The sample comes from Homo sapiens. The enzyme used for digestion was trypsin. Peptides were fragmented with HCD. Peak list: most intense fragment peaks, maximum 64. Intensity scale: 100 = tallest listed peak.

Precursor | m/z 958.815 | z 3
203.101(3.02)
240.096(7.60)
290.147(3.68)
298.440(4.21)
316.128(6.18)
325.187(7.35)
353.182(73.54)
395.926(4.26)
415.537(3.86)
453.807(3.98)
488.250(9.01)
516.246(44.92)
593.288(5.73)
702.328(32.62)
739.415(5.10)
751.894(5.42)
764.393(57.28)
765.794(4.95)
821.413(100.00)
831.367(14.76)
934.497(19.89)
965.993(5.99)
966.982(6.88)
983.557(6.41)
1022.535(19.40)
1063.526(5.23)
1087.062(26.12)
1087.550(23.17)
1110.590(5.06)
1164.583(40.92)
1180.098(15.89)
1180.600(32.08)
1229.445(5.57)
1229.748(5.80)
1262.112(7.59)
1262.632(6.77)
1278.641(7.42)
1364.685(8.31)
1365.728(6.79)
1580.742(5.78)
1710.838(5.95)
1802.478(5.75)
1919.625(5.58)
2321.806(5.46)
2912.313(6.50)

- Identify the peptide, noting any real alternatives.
  (-17.03)-QQLYWELSQLTHSITELGPYTLDR
Probability: 99%

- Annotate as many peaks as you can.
  240.10 b2, 290.15 y2, 316.13 int(WE), 325.19 a3, 353.18 b3, 488.25 a4, 516.25 b4, 702.33 b5, 764.39 y6, 821.41 y7, 831.37 b6, 934.50 y8, 965.99 y17^2, 1022.54 y18^2, 1063.53 y9, 1087.06 y19^2, 1164.58 y10, 1180.10 y20^2, 1180.60 y20^2 isotope, 1364.69 y12, 1580.74 b13-NH3, 1710.84 b14

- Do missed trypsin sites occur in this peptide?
  Missed sites: 0.

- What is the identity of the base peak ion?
  m/z 821.413 is identified as y7, representing the last 7 residues (GPYTLDR), charge 1+.

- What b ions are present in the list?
  b2, b3, b4, b5, b6 and b14.

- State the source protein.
  Mucin-16 (MUC16, Q8WXI7), residues 13253 to 13276.